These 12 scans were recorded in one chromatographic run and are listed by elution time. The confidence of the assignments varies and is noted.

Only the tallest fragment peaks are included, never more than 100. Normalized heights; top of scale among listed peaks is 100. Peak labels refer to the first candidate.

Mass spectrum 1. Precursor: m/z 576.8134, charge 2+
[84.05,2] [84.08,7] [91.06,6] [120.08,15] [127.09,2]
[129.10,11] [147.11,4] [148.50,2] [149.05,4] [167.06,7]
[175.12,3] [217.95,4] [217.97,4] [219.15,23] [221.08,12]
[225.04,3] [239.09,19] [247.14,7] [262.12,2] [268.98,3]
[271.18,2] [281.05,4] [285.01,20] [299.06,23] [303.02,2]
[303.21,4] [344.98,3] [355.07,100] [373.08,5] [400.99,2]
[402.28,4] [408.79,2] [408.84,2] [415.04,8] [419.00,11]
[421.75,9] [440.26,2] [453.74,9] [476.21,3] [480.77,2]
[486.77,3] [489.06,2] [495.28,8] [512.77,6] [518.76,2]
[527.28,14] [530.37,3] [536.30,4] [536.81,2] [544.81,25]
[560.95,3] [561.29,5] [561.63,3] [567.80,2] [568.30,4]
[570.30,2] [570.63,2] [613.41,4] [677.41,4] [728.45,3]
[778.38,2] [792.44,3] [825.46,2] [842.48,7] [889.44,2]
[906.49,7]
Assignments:
mz,ion
147.11,y(1)
303.21,y(2)
402.28,y(3)
530.37,y(4)
677.41,y(5)
792.44,y(6)
906.49,y(7)
453.74,y(7)++
527.28,y(8)++
247.14,b(2)
476.21,b(4)
129.10,y(1)-H2O
613.41,y(5)-CH4SO
728.45,y(6)-CH4SO
842.48,y(7)-CH4SO
421.75,y(7)-CH4SO++
495.28,y(8)-CH4SO++
518.76,y(8)-NH3++
219.15,a(2)
544.81,precursor-CH4SO++
568.30,precursor-NH3++
84.08,Imm-K-NH3
120.08,Imm-F
Top candidate: VFNDM[Oxidation]KVRK - very strong
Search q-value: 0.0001

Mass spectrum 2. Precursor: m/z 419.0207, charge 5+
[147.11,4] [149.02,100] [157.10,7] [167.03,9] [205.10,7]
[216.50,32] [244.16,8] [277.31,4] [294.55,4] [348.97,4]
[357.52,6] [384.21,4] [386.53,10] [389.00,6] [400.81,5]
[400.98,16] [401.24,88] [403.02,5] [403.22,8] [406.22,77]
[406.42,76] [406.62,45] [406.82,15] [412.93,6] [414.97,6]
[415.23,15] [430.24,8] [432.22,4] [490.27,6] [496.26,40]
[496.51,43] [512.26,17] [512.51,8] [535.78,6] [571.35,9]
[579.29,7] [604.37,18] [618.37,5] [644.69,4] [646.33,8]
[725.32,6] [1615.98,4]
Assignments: -
Top candidate: unknown

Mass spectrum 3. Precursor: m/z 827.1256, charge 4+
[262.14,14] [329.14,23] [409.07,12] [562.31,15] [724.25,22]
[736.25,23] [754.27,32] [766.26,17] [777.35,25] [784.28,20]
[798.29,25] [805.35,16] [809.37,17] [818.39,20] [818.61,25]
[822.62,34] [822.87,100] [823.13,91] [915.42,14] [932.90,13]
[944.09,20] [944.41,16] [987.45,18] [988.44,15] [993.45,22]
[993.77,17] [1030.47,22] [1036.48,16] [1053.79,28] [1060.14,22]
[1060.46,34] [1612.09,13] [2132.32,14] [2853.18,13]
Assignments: -
Top candidate: no confident match

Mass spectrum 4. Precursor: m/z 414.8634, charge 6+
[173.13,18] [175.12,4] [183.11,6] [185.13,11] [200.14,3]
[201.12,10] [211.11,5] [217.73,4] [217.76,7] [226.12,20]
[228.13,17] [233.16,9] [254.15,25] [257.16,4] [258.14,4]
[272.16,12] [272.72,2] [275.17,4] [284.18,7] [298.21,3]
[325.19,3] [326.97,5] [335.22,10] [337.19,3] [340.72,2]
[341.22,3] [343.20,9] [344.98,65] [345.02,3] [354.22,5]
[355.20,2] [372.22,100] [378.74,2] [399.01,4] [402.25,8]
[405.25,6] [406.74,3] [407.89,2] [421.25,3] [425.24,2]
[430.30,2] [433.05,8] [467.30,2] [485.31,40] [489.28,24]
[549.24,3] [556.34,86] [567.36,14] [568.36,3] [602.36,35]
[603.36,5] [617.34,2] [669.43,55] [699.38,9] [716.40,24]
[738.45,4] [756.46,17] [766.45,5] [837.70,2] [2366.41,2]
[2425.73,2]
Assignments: -
Top candidate: none found
A peptide near this m/z would explain some peaks: ASLALPQK/2 at m/z 414.25, with b(3) 272.16, y(2) 275.17, b(4) 343.20, y(3) 372.22, y(4) 485.31, y(5) 556.34, y(6) 669.43, y(7) 756.46

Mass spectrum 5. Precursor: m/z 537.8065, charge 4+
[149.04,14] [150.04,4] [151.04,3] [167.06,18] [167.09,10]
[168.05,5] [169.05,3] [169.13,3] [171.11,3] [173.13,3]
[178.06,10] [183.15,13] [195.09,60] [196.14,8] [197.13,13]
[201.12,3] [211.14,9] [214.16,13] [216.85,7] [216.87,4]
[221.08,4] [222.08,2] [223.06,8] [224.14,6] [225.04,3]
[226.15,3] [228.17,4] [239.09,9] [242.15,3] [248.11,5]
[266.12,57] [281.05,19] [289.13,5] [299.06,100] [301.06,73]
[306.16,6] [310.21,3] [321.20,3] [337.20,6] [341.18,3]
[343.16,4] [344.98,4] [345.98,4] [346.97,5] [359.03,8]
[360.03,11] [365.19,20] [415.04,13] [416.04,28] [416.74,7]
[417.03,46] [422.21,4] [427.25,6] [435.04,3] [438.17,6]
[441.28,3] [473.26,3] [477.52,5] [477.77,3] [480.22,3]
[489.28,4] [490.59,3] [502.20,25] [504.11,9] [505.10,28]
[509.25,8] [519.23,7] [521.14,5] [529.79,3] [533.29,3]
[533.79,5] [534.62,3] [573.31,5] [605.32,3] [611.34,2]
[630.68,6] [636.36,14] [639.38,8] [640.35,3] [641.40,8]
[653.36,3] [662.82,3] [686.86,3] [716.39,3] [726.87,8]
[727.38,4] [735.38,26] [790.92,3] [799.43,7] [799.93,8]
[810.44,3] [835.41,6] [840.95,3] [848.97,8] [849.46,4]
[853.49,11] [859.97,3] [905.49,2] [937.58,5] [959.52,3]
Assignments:
mz,ion
605.32,y(10)++
686.86,y(11)++
735.38,y(12)++
490.59,y(12)+++
799.43,y(13)++
533.29,y(13)+++
848.97,y(14)++
636.36,y(16)+++
477.52,y(16)++++
242.15,b(2)
726.87,y(12)-NH3++
790.92,y(13)-NH3++
224.14,b(2)-H2O
639.38,b(11)-H2O++
214.16,a(2)
477.77,y(16)++++ isotope
799.93,y(13)++ isotope
Top candidate: QLPLVKPYLRSVQNHNNK - strong
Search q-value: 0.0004

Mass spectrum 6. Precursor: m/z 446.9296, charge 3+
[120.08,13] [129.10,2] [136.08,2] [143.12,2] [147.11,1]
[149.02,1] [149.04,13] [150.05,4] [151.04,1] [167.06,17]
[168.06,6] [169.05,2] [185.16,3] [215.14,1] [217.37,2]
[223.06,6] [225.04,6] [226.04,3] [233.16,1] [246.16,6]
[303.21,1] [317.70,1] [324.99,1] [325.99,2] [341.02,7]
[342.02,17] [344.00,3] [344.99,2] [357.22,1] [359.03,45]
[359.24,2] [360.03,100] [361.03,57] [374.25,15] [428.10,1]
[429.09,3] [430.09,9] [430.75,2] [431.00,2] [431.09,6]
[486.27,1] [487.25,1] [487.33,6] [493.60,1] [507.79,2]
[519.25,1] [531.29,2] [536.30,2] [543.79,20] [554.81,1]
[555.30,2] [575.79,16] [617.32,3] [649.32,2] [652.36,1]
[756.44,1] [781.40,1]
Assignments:
mz,ion
756.44,y(6)
554.81,y(9)-H2O++
555.30,y(9)-NH3++
185.16,a(2)
Top candidate: VLQEILEKNPR - weak

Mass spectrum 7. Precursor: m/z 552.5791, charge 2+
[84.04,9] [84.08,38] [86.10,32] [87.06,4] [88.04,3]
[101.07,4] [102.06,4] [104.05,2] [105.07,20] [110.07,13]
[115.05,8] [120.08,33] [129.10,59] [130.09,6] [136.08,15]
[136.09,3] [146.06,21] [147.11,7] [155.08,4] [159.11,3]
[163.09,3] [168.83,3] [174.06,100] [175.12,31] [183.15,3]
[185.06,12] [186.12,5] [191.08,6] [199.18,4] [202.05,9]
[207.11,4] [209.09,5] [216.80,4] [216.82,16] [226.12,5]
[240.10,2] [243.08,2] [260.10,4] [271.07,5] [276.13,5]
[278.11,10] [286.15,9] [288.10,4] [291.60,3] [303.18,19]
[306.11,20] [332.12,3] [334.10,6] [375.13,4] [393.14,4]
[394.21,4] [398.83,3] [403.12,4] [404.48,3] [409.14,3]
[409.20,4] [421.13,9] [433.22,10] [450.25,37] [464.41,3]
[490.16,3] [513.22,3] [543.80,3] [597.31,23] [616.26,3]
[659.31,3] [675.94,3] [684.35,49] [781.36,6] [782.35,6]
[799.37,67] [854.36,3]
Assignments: -
Top candidate: unknown

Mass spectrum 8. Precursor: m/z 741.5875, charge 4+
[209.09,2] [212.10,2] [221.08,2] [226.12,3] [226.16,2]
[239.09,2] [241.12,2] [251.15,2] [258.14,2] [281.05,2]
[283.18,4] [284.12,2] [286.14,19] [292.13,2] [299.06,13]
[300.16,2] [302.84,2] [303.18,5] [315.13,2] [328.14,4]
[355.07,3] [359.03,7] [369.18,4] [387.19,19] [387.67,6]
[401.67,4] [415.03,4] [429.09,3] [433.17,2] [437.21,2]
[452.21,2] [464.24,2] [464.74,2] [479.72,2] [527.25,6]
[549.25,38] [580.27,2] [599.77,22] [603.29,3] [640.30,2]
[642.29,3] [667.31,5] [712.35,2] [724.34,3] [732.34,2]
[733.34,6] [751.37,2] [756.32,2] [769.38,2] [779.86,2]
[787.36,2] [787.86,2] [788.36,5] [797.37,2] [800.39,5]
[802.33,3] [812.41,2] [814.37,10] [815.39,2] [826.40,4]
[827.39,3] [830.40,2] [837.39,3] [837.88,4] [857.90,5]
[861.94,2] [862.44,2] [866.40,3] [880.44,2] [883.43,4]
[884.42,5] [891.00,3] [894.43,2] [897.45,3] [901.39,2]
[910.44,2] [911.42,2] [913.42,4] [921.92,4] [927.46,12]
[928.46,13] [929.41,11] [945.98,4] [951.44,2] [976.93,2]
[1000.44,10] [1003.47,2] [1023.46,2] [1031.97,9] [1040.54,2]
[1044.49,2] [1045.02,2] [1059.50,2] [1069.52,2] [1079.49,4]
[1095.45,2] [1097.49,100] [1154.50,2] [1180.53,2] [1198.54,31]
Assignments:
mz,ion
800.39,y(12)++
857.90,y(13)++
921.92,y(14)++
1003.47,y(15)++
1031.97,y(16)++
328.14,b(5)++
802.33,b(6)
401.67,b(6)++
901.39,b(7)
479.72,b(8)++
913.42,y(14)-NH3++
1023.46,y(16)-NH3++
Top candidate: HHHENFVGYQDDNLFQDEMRYLR - strong
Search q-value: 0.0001

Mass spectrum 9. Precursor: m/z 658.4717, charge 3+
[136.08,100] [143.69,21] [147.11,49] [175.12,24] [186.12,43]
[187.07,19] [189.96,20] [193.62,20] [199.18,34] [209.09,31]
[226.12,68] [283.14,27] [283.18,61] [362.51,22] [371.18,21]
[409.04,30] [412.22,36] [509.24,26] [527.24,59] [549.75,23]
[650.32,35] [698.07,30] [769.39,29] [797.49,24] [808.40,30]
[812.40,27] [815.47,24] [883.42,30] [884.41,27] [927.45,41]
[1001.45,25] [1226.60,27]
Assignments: -
Top candidate: no reliable match

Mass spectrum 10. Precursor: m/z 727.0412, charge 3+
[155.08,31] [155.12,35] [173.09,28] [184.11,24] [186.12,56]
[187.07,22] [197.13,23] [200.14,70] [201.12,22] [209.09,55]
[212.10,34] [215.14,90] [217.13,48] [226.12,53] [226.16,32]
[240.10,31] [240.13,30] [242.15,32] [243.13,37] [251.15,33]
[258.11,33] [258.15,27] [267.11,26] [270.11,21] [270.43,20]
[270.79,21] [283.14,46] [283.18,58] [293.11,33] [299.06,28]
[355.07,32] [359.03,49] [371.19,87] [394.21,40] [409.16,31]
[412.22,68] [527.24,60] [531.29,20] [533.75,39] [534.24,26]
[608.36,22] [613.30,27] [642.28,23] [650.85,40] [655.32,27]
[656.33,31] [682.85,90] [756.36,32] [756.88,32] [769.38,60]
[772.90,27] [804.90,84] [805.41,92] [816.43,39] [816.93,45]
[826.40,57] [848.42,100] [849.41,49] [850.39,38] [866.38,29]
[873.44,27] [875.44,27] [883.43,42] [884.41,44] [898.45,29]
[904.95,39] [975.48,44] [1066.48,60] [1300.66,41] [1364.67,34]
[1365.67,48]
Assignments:
mz,ion
1364.67,y(11)
682.85,y(11)++
804.90,y(13)++
848.42,y(14)++
904.95,y(15)++
243.13,b(2)
371.19,b(3)
258.15,y(2)-H2O
875.44,y(7)-NH3
772.90,y(13)-CH4SO++
816.43,y(14)-CH4SO++
215.14,a(2)
805.41,y(13)++ isotope
816.93,y(14)-CH4SO++ isotope
1365.67,y(11) isotope
Top candidate: LEQISPFPFDLIM[Oxidation]REAEK - strong
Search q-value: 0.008

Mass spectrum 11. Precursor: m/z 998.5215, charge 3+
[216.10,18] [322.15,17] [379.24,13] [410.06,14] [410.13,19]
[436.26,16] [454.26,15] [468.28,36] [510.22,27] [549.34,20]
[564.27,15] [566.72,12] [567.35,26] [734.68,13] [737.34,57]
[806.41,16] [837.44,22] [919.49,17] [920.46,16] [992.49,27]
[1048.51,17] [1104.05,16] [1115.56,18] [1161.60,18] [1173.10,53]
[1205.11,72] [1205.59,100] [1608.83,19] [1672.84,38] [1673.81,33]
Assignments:
mz,ion
322.15,y(2)
564.27,y(4)
806.41,y(6)
919.49,y(7)
1048.51,y(8)
1161.60,y(9)
1672.84,y(14)
1205.11,y(21)++
1173.10,y(21)-CH4SO++
468.28,b(5)-H2O
567.35,b(6)-H2O
Top candidate: VATLTVPPAEDVQPSAQQLELLELEM[Oxidation]R - strong
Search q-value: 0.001

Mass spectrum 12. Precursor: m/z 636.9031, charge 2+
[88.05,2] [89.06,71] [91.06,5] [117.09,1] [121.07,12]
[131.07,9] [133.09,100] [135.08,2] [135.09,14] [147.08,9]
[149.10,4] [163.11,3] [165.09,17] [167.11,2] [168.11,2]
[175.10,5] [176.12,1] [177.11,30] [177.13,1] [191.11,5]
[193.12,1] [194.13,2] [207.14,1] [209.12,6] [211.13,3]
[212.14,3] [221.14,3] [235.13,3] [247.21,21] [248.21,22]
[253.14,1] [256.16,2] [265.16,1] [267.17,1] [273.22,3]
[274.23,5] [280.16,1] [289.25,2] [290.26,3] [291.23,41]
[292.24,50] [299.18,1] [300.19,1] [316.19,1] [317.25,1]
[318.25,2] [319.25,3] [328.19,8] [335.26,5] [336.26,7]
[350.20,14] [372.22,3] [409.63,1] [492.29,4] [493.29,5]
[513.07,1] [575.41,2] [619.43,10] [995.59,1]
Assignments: -
Top candidate: unknown

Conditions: Sample origin: Mus musculus. The study asks which proteins bind ARAF in NRAS-mutated mouse melanoma cells. Endogenous ARAF was immunoprecipitated from ARAF-only cells (BRAF and CRAF double knockout, 5 replicates) and from control cells with shRNA knockdown of ARAF (4 replicates). The immune complexes were compared by label-free quantitative LC-MS/MS. NP40 lysis; anti-ARAF immunoprecipitation with protein-A magnetic beads; on-bead trypsin/LysC digestion; C18 StageTip desalting; nanoLC on a 50 cm C18 column; Q Exactive HF-X, data-dependent top-20 HCD, label-free. Conditions of this sample: strain: NRAS-mutated mouse melanoma cells; material: cultured melanoma cells; medium: HAM F-12 with 10% fetal bovine serum; extract: anti-ARAF immunoprecipitation, on-bead tryptic digest. The protease here was trypsin. MS2 spectra: HCD, acquired on Q Exactive HF-X.